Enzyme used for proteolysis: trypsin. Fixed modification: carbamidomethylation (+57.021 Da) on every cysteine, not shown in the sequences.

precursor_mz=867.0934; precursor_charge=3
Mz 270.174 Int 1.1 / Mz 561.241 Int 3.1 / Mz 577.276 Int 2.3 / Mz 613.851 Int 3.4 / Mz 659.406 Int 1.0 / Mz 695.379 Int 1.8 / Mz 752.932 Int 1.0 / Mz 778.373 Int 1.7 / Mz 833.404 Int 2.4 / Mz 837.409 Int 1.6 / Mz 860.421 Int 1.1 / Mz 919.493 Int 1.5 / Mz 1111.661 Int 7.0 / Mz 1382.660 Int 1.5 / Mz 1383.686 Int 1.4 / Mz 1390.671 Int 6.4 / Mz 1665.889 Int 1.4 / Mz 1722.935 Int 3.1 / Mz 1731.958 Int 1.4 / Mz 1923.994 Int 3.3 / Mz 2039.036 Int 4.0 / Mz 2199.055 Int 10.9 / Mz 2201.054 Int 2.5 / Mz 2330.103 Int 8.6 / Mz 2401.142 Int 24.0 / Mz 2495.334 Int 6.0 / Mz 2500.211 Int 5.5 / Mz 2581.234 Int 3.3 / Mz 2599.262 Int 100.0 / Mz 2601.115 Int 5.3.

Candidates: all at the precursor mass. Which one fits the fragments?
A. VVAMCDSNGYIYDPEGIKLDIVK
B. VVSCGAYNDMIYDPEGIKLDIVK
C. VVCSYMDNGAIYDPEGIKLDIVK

The answer is A.

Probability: 99%
Fragment matches:
mz,ion
1111.661,y10
613.851,y11²⁺
695.379,y12²⁺
1665.889,y14
1722.935,y15
1923.994,y17
2039.036,y18
2199.055,y19
2330.103,y20
2401.142,y21
2500.211,y22
561.241,b5
2599.262,parent